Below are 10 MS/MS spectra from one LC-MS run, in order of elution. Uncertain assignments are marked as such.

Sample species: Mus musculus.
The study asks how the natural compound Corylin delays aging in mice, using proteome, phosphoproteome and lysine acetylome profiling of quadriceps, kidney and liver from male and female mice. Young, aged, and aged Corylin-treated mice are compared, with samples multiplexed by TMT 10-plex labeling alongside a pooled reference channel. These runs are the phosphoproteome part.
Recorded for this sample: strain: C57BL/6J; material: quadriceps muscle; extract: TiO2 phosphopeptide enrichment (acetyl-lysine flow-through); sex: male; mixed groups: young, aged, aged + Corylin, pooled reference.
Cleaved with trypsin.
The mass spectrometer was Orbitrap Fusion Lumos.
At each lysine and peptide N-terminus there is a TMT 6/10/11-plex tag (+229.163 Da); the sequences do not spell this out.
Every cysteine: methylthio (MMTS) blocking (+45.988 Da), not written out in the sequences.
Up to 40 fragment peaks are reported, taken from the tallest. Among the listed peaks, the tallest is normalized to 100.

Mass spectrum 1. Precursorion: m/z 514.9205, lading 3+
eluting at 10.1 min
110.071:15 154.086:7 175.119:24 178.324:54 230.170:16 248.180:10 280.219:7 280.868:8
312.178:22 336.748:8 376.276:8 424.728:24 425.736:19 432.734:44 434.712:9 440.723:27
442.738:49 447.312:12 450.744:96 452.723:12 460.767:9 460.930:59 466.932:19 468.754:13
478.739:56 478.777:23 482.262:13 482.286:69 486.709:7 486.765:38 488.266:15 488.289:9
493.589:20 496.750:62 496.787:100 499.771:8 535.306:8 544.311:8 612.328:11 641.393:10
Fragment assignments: none
Assignment: no reliable match
Measured neutral mass: 1541.740 Da

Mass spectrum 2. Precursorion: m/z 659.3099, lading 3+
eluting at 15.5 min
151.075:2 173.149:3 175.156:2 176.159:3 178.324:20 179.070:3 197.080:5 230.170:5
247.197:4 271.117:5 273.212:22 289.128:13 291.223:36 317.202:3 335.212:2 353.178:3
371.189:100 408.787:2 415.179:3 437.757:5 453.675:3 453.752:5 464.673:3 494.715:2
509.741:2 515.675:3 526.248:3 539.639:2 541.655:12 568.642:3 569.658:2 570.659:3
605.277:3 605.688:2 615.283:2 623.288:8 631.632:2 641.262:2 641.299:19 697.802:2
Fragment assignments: none
Assignment: no reliable match
Measured neutral mass: 1974.908 Da

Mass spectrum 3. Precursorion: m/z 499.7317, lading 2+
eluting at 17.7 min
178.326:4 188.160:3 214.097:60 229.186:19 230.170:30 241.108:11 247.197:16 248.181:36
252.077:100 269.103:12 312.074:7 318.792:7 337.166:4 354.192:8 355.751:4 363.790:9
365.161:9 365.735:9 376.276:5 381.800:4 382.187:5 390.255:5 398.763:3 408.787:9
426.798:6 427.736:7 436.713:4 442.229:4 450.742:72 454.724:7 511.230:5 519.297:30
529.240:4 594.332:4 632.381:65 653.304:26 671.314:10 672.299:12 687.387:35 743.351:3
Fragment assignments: none
Assignment: unknown
Measured neutral mass: 997.449 Da

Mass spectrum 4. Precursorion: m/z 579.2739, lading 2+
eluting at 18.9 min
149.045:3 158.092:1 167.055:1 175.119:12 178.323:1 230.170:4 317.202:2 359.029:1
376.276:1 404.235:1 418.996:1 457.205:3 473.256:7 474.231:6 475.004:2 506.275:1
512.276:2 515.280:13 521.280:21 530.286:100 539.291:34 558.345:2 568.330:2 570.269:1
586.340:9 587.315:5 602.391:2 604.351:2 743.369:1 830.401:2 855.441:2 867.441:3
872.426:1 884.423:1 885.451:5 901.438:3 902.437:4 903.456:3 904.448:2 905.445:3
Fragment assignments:
| m/z | ion |
|---|---|
| 175.119 | y1+ +R |
| 474.231 | y4+ +PSD |
| 587.315 | y5+ +L |
| 317.202 | b1+ +S |
| 404.235 | b2+ +S |
| 158.092 | y1-NH3+ |
| 457.205 | y4-NH3+ |
| 743.369 | y7-H3PO4+ |
| 473.256 | b3-H3PO4+ |
| 586.340 | b4-H3PO4+ |
| 885.451 | b7-H3PO4+ |
| 530.286 | parent-H3PO4++ |
| 570.269 | parent-H2O++ |
| 230.170 | intact tag |
Assignment: SSS(+79.97)LPSDR (good, 90%)
Mods: phosphorylation on S3; Measured neutral mass: 1156.533 Da

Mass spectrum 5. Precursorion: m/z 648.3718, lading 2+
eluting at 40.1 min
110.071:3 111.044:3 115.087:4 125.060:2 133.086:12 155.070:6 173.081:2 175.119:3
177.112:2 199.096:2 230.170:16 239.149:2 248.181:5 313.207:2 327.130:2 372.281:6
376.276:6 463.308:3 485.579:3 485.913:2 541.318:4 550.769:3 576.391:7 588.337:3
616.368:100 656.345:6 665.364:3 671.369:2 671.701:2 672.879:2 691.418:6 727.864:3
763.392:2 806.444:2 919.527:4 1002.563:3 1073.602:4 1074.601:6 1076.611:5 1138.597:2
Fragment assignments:
| m/z | ion |
|---|---|
| 376.276 | y1+ +K |
| 463.308 | y2+ +S |
| 576.391 | y3+ +L |
| 691.418 | y4+ +D |
| 806.444 | y5+ +D |
| 919.527 | y6+ +I |
| 541.318 | b3-CH4SO+ |
| 656.345 | b4-CH4SO+ |
| 616.368 | parent-CH4SO++ |
| 230.170 | intact tag |
Assignment: M(+15.99)IDDLSK (good, 90%)
Mods: oxidation on M1; Measured neutral mass: 1294.729 Da

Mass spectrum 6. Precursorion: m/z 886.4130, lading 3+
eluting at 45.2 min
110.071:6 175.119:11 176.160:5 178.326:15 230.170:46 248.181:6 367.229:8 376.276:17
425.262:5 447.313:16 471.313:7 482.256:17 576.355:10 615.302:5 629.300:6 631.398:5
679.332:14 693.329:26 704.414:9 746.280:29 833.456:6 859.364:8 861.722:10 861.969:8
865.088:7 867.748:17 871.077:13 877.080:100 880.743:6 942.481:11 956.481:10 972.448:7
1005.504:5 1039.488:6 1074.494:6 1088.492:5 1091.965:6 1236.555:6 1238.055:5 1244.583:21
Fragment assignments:
| m/z | ion |
|---|---|
| 376.276 | y1+ +K |
| 576.355 | y3+ +AE |
| 956.481 | y11++ |
| 1074.494 | y13++ +CS |
| 746.280 | b4+ |
| 859.364 | b5+ +L |
| 482.256 | a2+ |
| 880.743 | parent-NH3+++ |
| 230.170 | intact tag |
Assignment: S(+79.97)LCSLVCKWTY(+79.97)SAEK (speculative, 15%) / SLCS(+79.97)LVCKWTY(+79.97)SAEK (speculative, 5%) / S(+79.97)LCSLVCKWT(+79.97)YSAEK (speculative, 5%) / S(+79.97)LCSLVCKWTYS(+79.97)AEK (speculative, 5%)
Measured neutral mass: 2656.217 Da

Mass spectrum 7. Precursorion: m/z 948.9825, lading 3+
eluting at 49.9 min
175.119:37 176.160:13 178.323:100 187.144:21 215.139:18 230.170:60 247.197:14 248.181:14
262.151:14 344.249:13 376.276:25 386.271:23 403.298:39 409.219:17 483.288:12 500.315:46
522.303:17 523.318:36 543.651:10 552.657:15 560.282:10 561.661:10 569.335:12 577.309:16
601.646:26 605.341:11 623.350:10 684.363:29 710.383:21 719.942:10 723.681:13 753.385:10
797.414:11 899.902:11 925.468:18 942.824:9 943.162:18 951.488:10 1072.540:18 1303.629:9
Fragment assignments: none
Assignment: no peptide assigned
Measured neutral mass: 2843.926 Da

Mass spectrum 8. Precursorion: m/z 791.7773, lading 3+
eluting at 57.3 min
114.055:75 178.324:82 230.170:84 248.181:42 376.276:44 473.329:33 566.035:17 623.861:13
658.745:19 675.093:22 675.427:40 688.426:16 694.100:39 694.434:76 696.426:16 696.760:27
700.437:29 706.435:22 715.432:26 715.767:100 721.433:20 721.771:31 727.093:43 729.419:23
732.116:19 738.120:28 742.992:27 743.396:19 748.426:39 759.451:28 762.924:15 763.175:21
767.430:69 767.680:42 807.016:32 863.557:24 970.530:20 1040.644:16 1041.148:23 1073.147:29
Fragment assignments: none
Assignment: none found
Measured neutral mass: 2372.310 Da

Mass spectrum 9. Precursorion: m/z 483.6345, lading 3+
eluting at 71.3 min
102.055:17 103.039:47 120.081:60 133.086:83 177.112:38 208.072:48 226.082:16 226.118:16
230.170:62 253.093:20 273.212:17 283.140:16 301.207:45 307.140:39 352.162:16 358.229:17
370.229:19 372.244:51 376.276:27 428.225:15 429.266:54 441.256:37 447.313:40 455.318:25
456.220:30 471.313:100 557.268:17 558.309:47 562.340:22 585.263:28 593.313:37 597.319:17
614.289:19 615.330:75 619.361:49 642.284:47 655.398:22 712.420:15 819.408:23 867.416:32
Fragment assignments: none
Assignment: not identified
Measured neutral mass: 1447.882 Da

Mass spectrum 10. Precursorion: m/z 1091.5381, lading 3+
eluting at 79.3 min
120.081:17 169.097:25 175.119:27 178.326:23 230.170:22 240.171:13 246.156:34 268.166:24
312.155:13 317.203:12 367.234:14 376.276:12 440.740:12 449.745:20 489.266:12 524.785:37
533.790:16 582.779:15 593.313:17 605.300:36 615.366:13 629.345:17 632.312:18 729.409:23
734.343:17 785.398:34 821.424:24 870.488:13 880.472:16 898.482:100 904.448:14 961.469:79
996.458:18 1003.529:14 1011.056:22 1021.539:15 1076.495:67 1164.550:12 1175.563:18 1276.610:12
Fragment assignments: none
Assignment: no peptide assigned
Measured neutral mass: 3271.592 Da